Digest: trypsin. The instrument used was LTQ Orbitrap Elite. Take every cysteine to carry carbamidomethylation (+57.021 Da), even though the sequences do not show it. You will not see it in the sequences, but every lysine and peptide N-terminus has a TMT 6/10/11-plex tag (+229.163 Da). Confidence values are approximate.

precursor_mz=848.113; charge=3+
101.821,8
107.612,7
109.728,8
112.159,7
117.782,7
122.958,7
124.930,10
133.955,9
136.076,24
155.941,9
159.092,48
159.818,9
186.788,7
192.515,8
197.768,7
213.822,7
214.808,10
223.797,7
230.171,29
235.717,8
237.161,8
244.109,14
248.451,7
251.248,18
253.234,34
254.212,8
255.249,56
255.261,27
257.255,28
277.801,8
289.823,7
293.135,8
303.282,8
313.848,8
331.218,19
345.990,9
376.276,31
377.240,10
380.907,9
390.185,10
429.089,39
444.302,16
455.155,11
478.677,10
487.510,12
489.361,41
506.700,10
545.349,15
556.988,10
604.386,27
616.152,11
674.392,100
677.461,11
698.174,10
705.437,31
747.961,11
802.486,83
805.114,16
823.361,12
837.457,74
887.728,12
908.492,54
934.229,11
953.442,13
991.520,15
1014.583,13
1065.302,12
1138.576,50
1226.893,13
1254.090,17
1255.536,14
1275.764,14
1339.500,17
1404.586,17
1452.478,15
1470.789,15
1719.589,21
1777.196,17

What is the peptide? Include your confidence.
TITEYATEVWGMEPTDLK 0.99

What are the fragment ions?
| m/z | ion |
|---|---|
| 674.39 | b4 |
| 802.49 | y5 |
| 837.46 | b5 |
| 908.49 | b6 |
| 1138.58 | b8 |
| 159.09 | W immonium |
| 489.36 | y2 |
| 376.28 | y1 |
| 705.44 | y4 |
| 230.17 | tag ion |
| 604.39 | y3 |
| 136.08 | Y immonium |
| 331.22 | b1 |
| 444.30 | b2 |
| 545.35 | b3 |
| 991.52 | b7-H2O |
| 244.11 | internal WG |

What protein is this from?
Alpha-1,4 glucan phosphorylase (A0A3Q2CIL7), residues 860 to 877.

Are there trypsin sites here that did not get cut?
Zero missed sites.

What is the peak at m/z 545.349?
The ion b3 accounts for m/z 545.349: the first 3 residues (TIT), charge 1+.